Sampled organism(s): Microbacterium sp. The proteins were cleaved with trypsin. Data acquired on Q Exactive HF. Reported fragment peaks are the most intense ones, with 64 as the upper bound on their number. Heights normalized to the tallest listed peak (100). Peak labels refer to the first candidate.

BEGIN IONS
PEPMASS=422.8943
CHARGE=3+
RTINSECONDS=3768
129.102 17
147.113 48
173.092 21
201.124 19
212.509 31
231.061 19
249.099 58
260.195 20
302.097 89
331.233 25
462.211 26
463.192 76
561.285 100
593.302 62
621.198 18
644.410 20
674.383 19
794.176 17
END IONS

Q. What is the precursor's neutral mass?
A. 1265.661 Da, found by subtracting 1.00728 from the m/z and multiplying the difference by 3.

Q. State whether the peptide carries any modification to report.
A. Negative.

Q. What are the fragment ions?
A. [(147.113, "y1"), (260.195, "y2"), (331.233, "y3"), (561.285, "y5"), (593.302, "b5"), (129.102, "y1-H2O"), (249.099, "b2-NH3"), (462.211, "b4-H2O"), (463.192, "b4-NH3"), (231.061, "internal DD"), (302.097, "internal DDA")]

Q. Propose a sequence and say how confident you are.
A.
  QHVDLIDDALK (0.99)

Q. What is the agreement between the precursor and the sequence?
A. The calculated m/z equals 422.8945; accordingly, the error equals -0.4 ppm.

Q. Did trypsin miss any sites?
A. No missed sites.